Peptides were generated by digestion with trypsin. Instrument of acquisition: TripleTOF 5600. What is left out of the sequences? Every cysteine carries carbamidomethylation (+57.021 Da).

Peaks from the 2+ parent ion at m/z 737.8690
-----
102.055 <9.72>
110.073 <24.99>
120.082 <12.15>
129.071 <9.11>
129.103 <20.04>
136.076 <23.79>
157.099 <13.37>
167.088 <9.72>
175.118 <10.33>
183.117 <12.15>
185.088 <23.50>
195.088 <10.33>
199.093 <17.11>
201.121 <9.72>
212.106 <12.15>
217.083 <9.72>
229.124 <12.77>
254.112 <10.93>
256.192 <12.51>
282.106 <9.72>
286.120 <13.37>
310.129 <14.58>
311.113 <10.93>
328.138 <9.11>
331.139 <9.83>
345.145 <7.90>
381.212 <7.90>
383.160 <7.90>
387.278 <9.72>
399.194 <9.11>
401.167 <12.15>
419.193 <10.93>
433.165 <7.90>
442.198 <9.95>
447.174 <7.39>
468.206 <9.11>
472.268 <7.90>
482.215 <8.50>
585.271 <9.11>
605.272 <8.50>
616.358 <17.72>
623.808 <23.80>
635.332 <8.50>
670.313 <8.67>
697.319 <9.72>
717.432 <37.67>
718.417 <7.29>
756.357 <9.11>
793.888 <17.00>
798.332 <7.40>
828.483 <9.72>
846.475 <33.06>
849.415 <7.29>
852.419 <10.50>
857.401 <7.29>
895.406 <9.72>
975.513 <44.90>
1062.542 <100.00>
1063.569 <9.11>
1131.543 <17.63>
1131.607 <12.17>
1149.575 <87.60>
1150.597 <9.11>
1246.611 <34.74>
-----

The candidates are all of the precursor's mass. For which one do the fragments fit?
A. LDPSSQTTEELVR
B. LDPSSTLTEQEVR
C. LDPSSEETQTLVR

Option C, LDPSSEETQTLVR. Per candidate, the matched b and y ions number 7 for A, 6 for B and 9 for C.

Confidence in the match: 99%
Peak identities: 1062.542 is y9, 1149.575 is y10, 975.513 is y8, 717.432 is y6, 1246.611 is y11, 846.475 is y7, 623.808 is y11²⁺, 1131.543 is y10-H2O, 401.167 is int PSSE, 175.118 is y1, 102.055 is E immonium, 201.121 is a2, 217.083 is int SE, 387.278 is y3, 447.174 is int SEET